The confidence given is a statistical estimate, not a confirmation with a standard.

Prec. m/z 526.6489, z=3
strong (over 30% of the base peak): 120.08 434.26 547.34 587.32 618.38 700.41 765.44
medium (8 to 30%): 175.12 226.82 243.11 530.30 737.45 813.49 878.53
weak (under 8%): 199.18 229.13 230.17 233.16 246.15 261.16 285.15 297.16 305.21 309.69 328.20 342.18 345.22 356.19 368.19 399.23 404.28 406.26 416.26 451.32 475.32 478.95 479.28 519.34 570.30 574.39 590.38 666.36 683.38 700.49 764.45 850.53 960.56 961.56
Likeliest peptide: [TMTpro]-EIAFLIGNAVAR - 99%
Chemical formula: C66[13C]7H121N17[15N]2O19 | Theoretical neutral mass: 1576.9262 Da | Precursor mass error: -0.8 ppm | Matched intensity: 92% | Bond coverage: 11 of 11 | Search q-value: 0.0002 | From protein: Probable acyl-CoA dehydrogenase (Bd2924, Q6MJ59) | Species: Bdellovibrio bacteriovorus
Interpreted peaks:
- 120.08: F immonium
- 175.12: y1
- 229.13: y2-NH3
- 233.16: internal-FL-CO
- 243.11: internal-GNA
- 246.15: y2
- 261.16: internal-FL
- 285.15: internal-IGN
- 305.21: cleaved tag
- 328.20: y3-NH3
- 342.18: internal-GNAV
- 345.22: y3
- 356.19: internal-IGNA
- 399.23: y4-NH3
- 406.26: a1
- 416.26: y4
- 434.26: b1
- 519.34: a2
- 530.30: y5
- 547.34: b2
- 570.30: y6-NH3
- 587.32: y6
- 590.38: a3
- 618.38: b3
- 683.38: y7-NH3
- 700.41: y7
- 737.45: a4
- 765.44: b4
- 813.49: y8
- 850.53: a5
- 878.53: b5
- 960.56: y9
- 961.56: y9 isotope

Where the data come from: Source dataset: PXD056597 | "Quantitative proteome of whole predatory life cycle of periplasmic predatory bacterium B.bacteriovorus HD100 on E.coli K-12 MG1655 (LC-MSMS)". Organism(s): Bdellovibrio bacteriovorus HD100. The sample: strain: HD100 and K-12 MG1655; material: cell pellet; genotype: wild type; medium: Ca/HEPES buffer. Proteins were cut into peptides with trypsin. Spectra from Orbitrap Fusion Lumos.